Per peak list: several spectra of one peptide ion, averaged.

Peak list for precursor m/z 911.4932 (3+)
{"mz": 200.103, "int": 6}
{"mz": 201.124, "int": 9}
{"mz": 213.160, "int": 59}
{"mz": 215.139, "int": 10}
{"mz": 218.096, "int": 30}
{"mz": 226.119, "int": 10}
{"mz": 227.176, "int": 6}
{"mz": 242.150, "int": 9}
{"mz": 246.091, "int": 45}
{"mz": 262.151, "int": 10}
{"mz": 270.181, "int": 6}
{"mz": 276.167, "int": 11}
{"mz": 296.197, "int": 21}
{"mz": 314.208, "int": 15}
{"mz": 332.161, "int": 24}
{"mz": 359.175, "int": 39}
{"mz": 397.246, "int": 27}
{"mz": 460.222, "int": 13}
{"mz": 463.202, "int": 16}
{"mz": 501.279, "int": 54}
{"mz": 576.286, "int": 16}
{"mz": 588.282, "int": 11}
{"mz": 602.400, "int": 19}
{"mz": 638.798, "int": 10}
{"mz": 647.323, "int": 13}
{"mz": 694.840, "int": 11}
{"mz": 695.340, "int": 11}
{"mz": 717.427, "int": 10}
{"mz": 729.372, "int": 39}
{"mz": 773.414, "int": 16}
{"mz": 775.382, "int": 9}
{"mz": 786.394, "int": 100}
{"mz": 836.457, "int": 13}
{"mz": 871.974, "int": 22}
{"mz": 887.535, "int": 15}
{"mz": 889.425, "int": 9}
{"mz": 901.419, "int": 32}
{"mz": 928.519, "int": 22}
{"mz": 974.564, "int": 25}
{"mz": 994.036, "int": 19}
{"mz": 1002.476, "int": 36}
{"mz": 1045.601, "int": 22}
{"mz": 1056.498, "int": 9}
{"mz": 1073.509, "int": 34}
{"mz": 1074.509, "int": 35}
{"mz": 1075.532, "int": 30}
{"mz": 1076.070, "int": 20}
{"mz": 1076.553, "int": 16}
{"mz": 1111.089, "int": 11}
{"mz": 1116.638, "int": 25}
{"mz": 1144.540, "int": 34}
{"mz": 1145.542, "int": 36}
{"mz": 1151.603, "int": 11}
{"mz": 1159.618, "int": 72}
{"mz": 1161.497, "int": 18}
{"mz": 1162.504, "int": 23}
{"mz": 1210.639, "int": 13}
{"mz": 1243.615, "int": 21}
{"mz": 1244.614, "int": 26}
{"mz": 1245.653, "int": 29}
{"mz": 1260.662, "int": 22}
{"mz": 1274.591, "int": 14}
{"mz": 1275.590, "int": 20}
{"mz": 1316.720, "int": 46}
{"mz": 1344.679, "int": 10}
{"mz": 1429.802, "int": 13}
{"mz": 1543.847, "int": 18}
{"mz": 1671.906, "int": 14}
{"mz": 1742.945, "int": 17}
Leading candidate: IVTTPAYMLAQNIAEAASGIDKLVSR (firm)
Modified residues: none | Elemental formula: C120H202N32O38S | Theoretical neutral mass: 2731.4579 Da | Matched intensity: 39% | Bonds covered: 18 of 25 | Taxon: Escherichia coli
Marked peaks: y2 = 262.151 | y5 = 602.400 | y6 = 717.427 | y8 = 887.535 | y9 = 974.564 | y10 = 1045.601 | y11 = 1116.638 | y13 = 1316.720 | y14 = 1429.802 | y15 = 1543.847 | y16 = 1671.906 | y16 2+ = 836.457 | y17 = 1742.945 | y17 2+ = 871.974 | y18 2+ = 928.519 | y19 2+ = 994.036 | y21 2+ = 1111.089 | y22 2+ = 1159.618 | y24 2+ = 1260.662 | b2 = 213.160 | b3 = 314.208 | b3-H2O = 296.197 | b4-H2O = 397.246 | PAY internal = 332.161 | PAYM internal = 463.202 | PAYML internal = 576.286 | PAYMLA internal = 647.323

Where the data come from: The sample is from Escherichia coli. Fragmentation technique: HCD.